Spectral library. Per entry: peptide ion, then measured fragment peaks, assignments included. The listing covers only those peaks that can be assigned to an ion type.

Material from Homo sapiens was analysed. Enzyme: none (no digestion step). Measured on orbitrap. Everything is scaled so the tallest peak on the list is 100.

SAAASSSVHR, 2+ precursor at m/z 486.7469
m/z: 110.072 | intensity: 10 | assignment: imm H
m/z: 115.087 | intensity: 9 | assignment: internal AA-CO
m/z: 131.082 | intensity: 43 | assignment: a2
m/z: 143.082 | intensity: 12 | assignment: internal AA
m/z: 159.077 | intensity: 74 | assignment: b2
m/z: 175.120 | intensity: 20 | assignment: y1
m/z: 212.103 | intensity: 4 | assignment: b3-H2O
m/z: 230.114 | intensity: 56 | assignment: b3
m/z: 273.155 | intensity: 5 | assignment: a4
m/z: 283.140 | intensity: 2 | assignment: b4-H2O
m/z: 293.158 | intensity: 2 | assignment: y5++
m/z: 301.150 | intensity: 8 | assignment: b4
m/z: 312.180 | intensity: 8 | assignment: y2
m/z: 363.190 | intensity: 2 | assignment: y7-H2O++
m/z: 398.706 | intensity: 6 | assignment: y8-H2O++
m/z: 411.245 | intensity: 4 | assignment: y3
m/z: 477.744 | intensity: 2 | assignment: parent-H2O++
m/z: 498.280 | intensity: 15 | assignment: y4
m/z: 585.311 | intensity: 35 | assignment: y5
m/z: 654.329 | intensity: 2 | assignment: y6-H2O
m/z: 655.320 | intensity: 1 | assignment: y6-NH3
m/z: 672.343 | intensity: 100 | assignment: y6
m/z: 725.359 | intensity: 3 | assignment: y7-H2O
m/z: 743.379 | intensity: 80 | assignment: y7
m/z: 796.407 | intensity: 3 | assignment: y8-H2O
m/z: 797.387 | intensity: 2 | assignment: y8-NH3
m/z: 814.420 | intensity: 87 | assignment: y8
m/z: 885.448 | intensity: 5 | assignment: y9
Confidence: 99%